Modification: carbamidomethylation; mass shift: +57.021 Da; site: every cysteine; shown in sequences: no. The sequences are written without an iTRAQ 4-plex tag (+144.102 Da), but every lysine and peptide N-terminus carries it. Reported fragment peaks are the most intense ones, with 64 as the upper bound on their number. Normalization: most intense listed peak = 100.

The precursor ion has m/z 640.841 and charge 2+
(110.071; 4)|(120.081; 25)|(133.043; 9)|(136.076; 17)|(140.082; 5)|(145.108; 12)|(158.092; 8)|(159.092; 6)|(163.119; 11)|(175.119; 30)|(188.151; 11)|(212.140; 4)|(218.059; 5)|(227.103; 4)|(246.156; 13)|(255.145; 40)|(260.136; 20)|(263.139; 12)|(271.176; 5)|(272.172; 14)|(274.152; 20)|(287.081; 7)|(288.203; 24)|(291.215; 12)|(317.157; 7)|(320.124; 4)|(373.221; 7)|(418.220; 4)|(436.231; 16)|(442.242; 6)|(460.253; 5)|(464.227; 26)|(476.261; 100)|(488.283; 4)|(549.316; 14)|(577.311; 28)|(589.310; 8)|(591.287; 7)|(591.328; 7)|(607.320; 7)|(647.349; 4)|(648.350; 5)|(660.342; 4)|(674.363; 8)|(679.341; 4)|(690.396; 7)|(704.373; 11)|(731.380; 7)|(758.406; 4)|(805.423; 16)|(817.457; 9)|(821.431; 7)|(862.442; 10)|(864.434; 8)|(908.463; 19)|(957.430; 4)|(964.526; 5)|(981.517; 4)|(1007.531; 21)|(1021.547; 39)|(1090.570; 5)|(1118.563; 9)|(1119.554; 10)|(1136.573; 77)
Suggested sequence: EVSFWAELR [almost certain, 99%]
Elemental formula: C57[13C]3H89N14[15N]O16 | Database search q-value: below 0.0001
Identified fragments:
175.119 → y1+
120.081 → immonium F
288.203 → y2+
1007.531 → y8+
274.152 → b1+
908.463 → y7+
246.156 → a1+
145.108 → cleaved tag
158.092 → y1-NH3+
674.363 → y5+
589.310 → b4-H2O+
864.434 → b6+
373.221 → b2+
607.320 → b4+
821.431 → y6+
159.092 → immonium W
442.242 → b3-H2O+
460.253 → b3+
271.176 → y2-NH3+
488.283 → y4+

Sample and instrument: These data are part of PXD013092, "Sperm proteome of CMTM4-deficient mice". The biological source of the sample is Mus musculus. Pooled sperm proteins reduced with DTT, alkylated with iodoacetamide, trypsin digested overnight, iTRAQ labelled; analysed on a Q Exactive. Sample conditions: material: sperm; itraq mix: Cmtm4 knockout and wild type. The digest was prepared with trypsin. Note that the instrument was Q Exactive.